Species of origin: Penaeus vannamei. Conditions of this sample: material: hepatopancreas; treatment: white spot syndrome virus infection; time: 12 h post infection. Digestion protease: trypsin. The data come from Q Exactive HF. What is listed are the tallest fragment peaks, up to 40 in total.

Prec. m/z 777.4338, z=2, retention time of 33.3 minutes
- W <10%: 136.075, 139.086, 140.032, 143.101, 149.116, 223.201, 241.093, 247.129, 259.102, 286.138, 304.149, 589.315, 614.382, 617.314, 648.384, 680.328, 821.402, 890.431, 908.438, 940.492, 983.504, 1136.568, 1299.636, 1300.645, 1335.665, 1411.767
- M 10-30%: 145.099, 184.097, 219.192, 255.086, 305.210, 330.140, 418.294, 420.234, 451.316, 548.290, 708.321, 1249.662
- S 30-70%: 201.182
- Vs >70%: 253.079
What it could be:
1. (+304.21)-LTEEYYK(+304.21): very likely
Modifications: an iTRAQ 8-plex tag on the N-terminus and an iTRAQ 8-plex tag on K7 | Theoretical neutral mass: 1552.8598 Da | Mass error: -4.4 ppm | Bond coverage: 4 of 6 | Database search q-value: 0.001 | Source protein: Eukaryotic translation initiation factor 3 subunit L (C7M84_009769, A0A3R7PHG7) | Residues the ladder does not order: T2-E3, E4-Y5
Labelled peaks: 136.075: imm Y, 305.210: cleaved tag, 418.294: b1, 451.316: y1, 614.382: y2, 648.384: b3, 940.492: b5, 1136.568: y6